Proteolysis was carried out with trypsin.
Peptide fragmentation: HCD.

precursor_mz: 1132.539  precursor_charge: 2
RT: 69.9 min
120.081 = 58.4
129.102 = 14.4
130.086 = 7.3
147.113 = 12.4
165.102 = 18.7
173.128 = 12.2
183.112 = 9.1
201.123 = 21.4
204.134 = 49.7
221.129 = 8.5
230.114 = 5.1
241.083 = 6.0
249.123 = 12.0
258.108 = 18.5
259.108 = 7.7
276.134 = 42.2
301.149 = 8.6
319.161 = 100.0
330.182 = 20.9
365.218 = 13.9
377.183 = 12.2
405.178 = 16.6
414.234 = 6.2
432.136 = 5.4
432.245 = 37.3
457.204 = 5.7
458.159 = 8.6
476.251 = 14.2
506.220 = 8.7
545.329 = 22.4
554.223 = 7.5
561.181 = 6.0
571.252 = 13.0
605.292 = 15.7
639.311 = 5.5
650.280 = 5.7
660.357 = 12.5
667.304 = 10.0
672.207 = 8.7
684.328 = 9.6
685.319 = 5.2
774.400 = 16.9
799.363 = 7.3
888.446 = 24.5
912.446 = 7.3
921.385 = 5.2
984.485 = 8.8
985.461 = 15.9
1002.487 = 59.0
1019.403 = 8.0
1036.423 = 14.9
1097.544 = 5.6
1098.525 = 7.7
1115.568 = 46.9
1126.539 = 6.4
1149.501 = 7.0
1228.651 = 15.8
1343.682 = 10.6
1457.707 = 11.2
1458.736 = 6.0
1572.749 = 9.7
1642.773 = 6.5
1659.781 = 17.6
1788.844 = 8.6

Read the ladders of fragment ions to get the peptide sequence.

Precursor m/z 1132.539 at 2+ works out to 2263.063 Da neutral mass.

Start at 19.018 (water plus a proton) and follow the y series from the C-terminus:
y1 147.113: +128.095 = K
y2 204.134: +57.021 = G
y3 319.161: +115.027 = possibly D
y4 432.245: +113.084 = L/I
y5 545.329: +113.084 = L/I
y6 660.357: +115.028 = D
y7 774.400: +114.043 = N
y8 888.446: +114.046 = N
y9 1002.487: +114.041 = N
y10 1115.568: +113.081 = L/I
y11 1228.651: +113.083 = L/I
y12 1343.682: +115.031 = D
y14 1572.749: +229.067 = a mass that would fit D + N
y15 1659.781: +87.032 = S
MH+ minus the last y ion: 604.29 = residues not identified by this step

Series: b; read from: N-terminus; start: a proton (1.007):
b2 201.123: +200.116 = a mass that would fit L/I + S, or T + V
b4 476.251: +275.128 = a mass that would fit F + Q, or K + M(+15.99)
b5 605.292: +129.041 = E
b 1036.423: +431.131 = residues not identified by this step
b 1149.501: +113.078 = L/I

Together the steps give [200.116][275.128]ES[229.067]DLLNNNDLL[115.027]GK, with each open stretch written as its mass. I and L are not distinguished.

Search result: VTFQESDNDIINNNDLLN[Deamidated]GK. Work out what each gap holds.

200.116 Da is VT, whose residues add up to 200.116.
275.128 Da is FQ, whose residues add up to 275.127.
229.067 Da is DN, whose residues add up to 229.070.
115.027 Da is N[Deamidated], whose residues add up to 115.027.
Whole peptide: calculated 2263.060 Da, measured 2263.063.

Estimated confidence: 99%
Fragment matches: 120.081 imm F, 129.102 y1-H2O, 130.086 y1-NH3, 147.113 y1, 173.128 a2, 183.112 b2-H2O, 201.123 b2, 204.134 y2, 221.129 int TF-CO, 230.114 int QE-CO, 249.123 int TF, 258.108 int QE, 276.134 int FQ, 301.149 y3-H2O, 319.161 y3, 330.182 b3-H2O, 377.183 int TFQ, 405.178 int FQE, 414.234 y4-H2O, 432.136 int SDND, 432.245 y4, 457.204 int NNDL, 476.251 b4, 545.329 y5, 605.292 b5, 660.357 y6, 774.400 y7, 888.446 y8, 985.461 y9-NH3, 1002.487 y9, 1019.403 b9-NH3, 1036.423 b9, 1115.568 y10, 1149.501 b10, 1228.651 y11, 1343.682 y12, 1572.749 y14, 1659.781 y15